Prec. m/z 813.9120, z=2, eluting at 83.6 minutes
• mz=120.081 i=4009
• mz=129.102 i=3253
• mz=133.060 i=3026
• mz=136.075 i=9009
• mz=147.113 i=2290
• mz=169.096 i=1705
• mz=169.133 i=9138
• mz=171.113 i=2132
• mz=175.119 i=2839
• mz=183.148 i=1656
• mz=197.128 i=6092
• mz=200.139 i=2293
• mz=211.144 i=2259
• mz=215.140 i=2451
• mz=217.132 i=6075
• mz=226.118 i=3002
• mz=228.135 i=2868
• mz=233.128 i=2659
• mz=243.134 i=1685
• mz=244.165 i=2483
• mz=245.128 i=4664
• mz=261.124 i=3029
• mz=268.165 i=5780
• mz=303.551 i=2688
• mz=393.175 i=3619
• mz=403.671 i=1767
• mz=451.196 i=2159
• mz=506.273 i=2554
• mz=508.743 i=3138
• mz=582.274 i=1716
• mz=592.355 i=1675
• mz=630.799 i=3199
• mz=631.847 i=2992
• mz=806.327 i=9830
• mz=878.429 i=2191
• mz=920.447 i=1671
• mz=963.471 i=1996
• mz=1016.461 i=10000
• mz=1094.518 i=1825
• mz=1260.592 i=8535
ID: GIPVPFPIPESDGC(+71.04)K
Certainty: very strong
PTMs: propionamide on C14; Calculated monoisotopic mass: 1625.8123 Da; Share of listed intensity explained: 38%; Bond coverage: 7 of 14; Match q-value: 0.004; From protein: NPC intracellular cholesterol transporter 2 (NPC2, P79345); Residues: 80-94; Neutral mass: 1625.809 Da; Termini: one end was not made by the enzyme; Residues whose order the peaks leave open: G1-I2, P7-I8, P9-C14
Annotation:
ion	m/z
imm(F)	120.081
y1-H2O	129.102
y1	147.113
b2	171.113
b3	268.165
y7++	403.671
y9++	508.743
y10++	582.274
y11++	630.799
y7	806.327
y9	1016.461
y11	1260.592

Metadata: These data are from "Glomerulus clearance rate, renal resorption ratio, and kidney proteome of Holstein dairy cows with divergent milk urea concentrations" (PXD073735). In terms of species, the sample is from Bos taurus. Recorded for this sample: strain: German Holstein; material: kidney cortex and medulla; medium: total mixed ration, 15% crude protein. Protease for the digest: trypsin. Instrument for these spectra: Q Exactive HF.